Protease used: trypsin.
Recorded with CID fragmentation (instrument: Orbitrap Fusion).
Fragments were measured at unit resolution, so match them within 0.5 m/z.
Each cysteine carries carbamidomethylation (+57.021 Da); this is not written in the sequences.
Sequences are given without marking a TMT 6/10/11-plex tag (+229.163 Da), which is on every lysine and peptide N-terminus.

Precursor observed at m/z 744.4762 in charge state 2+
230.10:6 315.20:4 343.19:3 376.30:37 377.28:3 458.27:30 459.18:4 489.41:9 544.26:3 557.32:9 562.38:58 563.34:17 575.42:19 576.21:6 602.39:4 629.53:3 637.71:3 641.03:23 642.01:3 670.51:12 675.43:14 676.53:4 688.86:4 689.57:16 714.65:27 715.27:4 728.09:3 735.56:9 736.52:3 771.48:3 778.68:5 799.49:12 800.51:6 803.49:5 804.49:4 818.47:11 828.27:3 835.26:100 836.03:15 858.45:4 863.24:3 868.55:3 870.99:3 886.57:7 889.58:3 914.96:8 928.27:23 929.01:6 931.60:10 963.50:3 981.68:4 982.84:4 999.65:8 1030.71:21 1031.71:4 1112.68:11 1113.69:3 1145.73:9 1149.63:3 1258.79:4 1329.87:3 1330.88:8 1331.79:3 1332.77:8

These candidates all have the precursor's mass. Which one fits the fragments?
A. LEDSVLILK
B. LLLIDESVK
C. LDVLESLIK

C fits best. Number of matched b and y ions: 9 for A, 5 for B and 16 for C.

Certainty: 99%
Identified fragments:
- 315.20: a1
- 343.19: b1
- 376.30: y1
- 377.28: y1 13C
- 458.27: b2
- 459.18: b2 13C
- 489.41: y2
- 557.32: b3
- 602.39: y3
- 670.51: b4
- 689.57: y4
- 735.56: precursor-18^2
- 771.48: a5
- 799.49: b5
- 818.47: y5
- 868.55: b6-18
- 886.57: b6
- 931.60: y6
- 981.68: b7-18
- 999.65: b7
- 1030.71: y7
- 1031.71: y7 13C
- 1112.68: b8
- 1113.69: b8 13C
- 1145.73: y8